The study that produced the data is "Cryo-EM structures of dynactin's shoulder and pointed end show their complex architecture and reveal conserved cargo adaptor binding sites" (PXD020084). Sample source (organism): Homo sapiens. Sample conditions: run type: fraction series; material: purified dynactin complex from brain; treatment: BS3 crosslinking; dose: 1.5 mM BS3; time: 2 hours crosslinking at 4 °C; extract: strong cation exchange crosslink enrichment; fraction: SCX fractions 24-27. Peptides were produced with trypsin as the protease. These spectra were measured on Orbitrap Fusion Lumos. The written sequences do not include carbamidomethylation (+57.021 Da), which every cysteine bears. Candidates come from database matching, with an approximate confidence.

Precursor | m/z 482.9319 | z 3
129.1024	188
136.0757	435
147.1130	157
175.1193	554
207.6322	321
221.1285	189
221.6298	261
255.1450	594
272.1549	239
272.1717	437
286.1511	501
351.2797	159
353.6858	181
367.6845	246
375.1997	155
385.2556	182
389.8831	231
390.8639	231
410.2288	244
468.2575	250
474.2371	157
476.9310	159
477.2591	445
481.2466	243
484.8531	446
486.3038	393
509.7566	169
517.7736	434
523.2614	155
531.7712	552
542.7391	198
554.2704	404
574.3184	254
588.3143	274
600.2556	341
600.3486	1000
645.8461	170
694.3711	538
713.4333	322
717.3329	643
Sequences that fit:
#1 RREEYINTLPR (99%)
Elemental formula: C62H103N21O19
Calculated mass: 1445.7739 Da
Intensity explained: 61%
Cleavages seen: 9 of 10
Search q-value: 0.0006
From protein: Rho GTPase-activating protein 5 (ARHGAP5, Q13017)
Organism: Homo sapiens
Fragment annotation: 600.3486 -> y5, 717.3329 -> b5-NH3, 255.1450 -> y2-NH3, 175.1193 -> y1, 531.7712 -> b8^2, 286.1511 -> b4^2, 477.2591 -> parent-NH3^3, 272.1717 -> y2, 136.0757 -> immonium Y, 554.2704 -> b4-NH3, 486.3038 -> y4, 713.4333 -> y6, 588.3143 -> b9^2, 221.6298 -> b3^2, 367.6845 -> b5^2, 481.2466 -> b7^2, 385.2556 -> y3, 645.8461 -> y10^2, 476.9310 -> parent-H2O^3, 523.2614 -> b8-NH3^2